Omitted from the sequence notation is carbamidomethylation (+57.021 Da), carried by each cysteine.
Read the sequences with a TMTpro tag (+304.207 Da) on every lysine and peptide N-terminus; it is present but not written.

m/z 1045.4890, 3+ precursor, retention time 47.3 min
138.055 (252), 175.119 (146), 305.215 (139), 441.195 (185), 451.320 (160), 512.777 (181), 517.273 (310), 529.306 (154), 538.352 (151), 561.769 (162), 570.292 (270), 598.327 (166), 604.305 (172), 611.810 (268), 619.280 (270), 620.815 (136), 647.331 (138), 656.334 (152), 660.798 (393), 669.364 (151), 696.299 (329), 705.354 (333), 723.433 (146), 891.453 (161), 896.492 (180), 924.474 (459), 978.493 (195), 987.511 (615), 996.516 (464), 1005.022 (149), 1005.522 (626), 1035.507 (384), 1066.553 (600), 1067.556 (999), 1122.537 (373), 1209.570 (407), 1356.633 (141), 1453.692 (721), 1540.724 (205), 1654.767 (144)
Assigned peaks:
* 175.12 = y1 +R
* 517.27 = y5
* 604.31 = y6 +S
* 705.35 = y7 +T
* 891.45 = y9 +SV
* 978.49 = y10 +S
* 1035.51 = y11 +G
* 1209.57 = y13 +SS
* 1356.63 = y14 +F
* 1453.69 = y15 +P
* 1540.72 = y16 +S
* 1654.77 = y17 +N
* 529.31 = b2 +SH
* 696.30 = b3 +S[Phospho]
* 441.20 = b6++ +AGG
* 1122.54 = b8 +LQ
* 561.77 = b8++
* 619.28 = b9++ +D
* 598.33 = b3-H3PO4
* 669.36 = b4-H3PO4
* 896.49 = b7-H3PO4
* 512.78 = b8-H3PO4++
* 570.29 = b9-H3PO4++
* 620.82 = b10-H3PO4++
* 660.80 = b10-H2O++
* 656.33 = b11-H3PO4++
* 305.22 = tag ion
Proposed peptides:
1) SHS[Phospho]AGGLQDTAANSPFSSGSSVTSPSGTR (65%)
2) S[Phospho]HSAGGLQDTAANSPFSSGSSVTSPSGTR (25%)
The doubt is over which residue is modified.
Neutral mass: 3133.445 Da

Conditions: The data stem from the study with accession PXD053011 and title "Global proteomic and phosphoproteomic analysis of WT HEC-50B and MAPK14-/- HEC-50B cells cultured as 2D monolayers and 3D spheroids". Source organism: Homo sapiens. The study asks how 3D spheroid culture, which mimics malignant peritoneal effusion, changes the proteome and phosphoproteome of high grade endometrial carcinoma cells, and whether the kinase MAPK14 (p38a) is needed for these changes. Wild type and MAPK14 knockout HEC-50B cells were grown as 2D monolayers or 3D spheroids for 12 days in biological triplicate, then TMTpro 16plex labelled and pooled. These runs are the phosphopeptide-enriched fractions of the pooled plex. Experimental condition: strain: HEC-50B; material: cells; time: 12 days culture; extract: phosphopeptides (Fe-NTA enrichment); mixed conditions: wild type and MAPK14 knockout, 2D monolayer and 3D spheroid; fraction: 2. enzyme=trypsin. MS instrument: Orbitrap Exploris 480 | fragmentation: HCD.